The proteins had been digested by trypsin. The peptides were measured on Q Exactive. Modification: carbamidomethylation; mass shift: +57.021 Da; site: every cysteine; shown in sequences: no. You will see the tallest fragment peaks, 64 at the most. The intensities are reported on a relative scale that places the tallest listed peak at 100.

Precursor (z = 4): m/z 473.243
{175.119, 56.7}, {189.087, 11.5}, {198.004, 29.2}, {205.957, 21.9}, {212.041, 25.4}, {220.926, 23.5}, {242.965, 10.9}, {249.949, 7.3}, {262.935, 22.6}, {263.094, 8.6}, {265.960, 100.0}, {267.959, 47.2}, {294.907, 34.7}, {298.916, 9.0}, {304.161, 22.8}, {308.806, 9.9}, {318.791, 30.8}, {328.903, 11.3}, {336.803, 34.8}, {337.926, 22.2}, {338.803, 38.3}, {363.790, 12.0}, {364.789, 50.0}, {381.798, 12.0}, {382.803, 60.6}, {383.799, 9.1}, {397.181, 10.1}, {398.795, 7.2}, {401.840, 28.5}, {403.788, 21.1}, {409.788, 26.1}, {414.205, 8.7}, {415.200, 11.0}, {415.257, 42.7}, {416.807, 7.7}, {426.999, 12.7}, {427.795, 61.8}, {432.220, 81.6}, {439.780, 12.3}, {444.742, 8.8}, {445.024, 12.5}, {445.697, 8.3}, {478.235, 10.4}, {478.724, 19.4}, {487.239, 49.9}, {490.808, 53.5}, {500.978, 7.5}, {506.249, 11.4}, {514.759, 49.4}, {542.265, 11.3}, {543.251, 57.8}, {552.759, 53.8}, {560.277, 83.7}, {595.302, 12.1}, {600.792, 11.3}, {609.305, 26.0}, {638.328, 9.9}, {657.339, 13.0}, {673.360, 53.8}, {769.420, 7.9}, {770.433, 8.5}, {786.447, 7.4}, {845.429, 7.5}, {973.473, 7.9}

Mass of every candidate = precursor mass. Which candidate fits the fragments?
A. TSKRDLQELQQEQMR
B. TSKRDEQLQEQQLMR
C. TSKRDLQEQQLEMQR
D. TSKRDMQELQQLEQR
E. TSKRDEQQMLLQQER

E, namely TSKRDEQQMLLQQER. The b and y ion matches total 2 for A, 2 for B, 2 for C, 5 for D and 11 for E.

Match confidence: confident, 99%
Labelled peaks: y1+ = 175.119; b2+ = 189.087; y2+ = 304.161; y3-H2O+ = 414.205; y3+ = 432.220; b8-H2O++ = 478.235; b8-NH3++ = 478.724; b8++ = 487.239; y8-NH3++ = 514.759; y4-H2O+ = 542.265; y4-NH3+ = 543.251; b9++ = 552.759; y4+ = 560.277; b10-NH3++ = 600.792; b10++ = 609.305; y5+ = 673.360; y6-NH3+ = 769.420; y6+ = 786.447; b8+ = 973.473